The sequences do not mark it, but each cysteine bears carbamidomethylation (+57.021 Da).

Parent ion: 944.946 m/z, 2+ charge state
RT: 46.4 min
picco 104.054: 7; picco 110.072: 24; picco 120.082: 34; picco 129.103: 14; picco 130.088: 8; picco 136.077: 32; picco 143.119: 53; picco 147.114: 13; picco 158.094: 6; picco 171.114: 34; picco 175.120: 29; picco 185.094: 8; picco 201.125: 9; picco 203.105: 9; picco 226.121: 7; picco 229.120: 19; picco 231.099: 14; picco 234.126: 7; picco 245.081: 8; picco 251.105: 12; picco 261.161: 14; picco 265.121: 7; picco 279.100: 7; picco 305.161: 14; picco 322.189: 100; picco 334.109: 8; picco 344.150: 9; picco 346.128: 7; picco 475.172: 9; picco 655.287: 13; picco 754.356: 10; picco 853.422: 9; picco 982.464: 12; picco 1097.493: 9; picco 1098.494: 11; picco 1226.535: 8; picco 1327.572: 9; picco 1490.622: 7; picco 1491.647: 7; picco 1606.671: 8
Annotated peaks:
175.120,y1
322.189,y2
655.287,y5
754.356,y6
853.422,y7
982.464,y8
1097.493,y9
1226.535,y10
1327.572,y11
171.114,b2
158.094,y1-NH3
305.161,y2-NH3
143.119,a2
201.125,LD-CO internal
203.105,TE-CO internal
229.120,LD internal
231.099,TE internal
251.105,DY-CO internal
265.121,YT internal
279.100,DY internal
334.109,SMD internal
104.054,Imm-M
120.082,Imm-F
136.077,Imm-Y
1098.494,y9 M+1
Plausible peptides:
  GILDYTEDEVVSMDFR | 0.99
Elemental formula: C82H125N19O30S
Monoisotopic mass: 1887.8560 Da
Backbone bonds with an ion: 10 of 15
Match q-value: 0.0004
From protein: Glyceraldehyde-3-phosphate dehydrogenase (CSKR_101937, A0A8T1MGG4)
Protein positions: 272-287
Measured neutral mass: 1887.877 Da

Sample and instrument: Species in the dataset: Rattus norvegicus and Clonorchis sinensis. Experimental condition: time: adult stage. Enzymatic digestion was performed using trypsin. Run on LTQ Orbitrap Elite.